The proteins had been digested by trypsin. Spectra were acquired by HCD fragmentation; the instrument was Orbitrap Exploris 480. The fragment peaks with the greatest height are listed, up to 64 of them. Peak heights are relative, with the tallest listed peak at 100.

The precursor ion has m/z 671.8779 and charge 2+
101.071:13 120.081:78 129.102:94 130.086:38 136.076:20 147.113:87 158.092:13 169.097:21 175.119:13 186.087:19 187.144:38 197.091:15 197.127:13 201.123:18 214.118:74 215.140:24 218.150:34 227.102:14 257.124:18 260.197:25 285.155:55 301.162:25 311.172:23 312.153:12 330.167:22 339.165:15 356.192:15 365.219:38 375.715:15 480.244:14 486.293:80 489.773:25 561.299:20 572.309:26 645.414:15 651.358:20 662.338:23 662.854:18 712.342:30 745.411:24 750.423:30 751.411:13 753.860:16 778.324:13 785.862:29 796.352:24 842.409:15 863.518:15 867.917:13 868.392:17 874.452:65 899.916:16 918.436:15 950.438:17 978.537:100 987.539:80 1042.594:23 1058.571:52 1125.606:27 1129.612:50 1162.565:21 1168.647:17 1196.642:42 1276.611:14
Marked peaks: 147.113 y1, 218.150 y2, 365.219 y3, 480.244 y4, 1042.594 y10, 301.162 b3, 651.358 b7, 750.423 b8, 375.715 b8(2+), 863.518 b9, 978.537 b10, 489.773 b10(2+), 1125.606 b11, 1196.642 b12, 129.102 y1-H2O, 130.086 y1-NH3, 201.123 y2-NH3, 1168.647 a12, 120.081 imm F
Candidate sequences: {"SGRPGPVVLDFAK": 0.99}
Molecular formula: C61H99N17O17 | Theoretical neutral mass: 1341.7405 Da | Precursor mass error: +0.6 ppm | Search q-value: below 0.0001 | Order not shown by the fragments: S1-R3, P4-V7
Another precursor seems to contribute: VNAALENEEIIK/2 at m/z 671.86, with 214.118 b2, 260.197 y2, 285.155 b3, 356.192 b4, 745.411 y6, 874.452 y7, 987.539 y8, 1058.571 y9, 1129.612 y10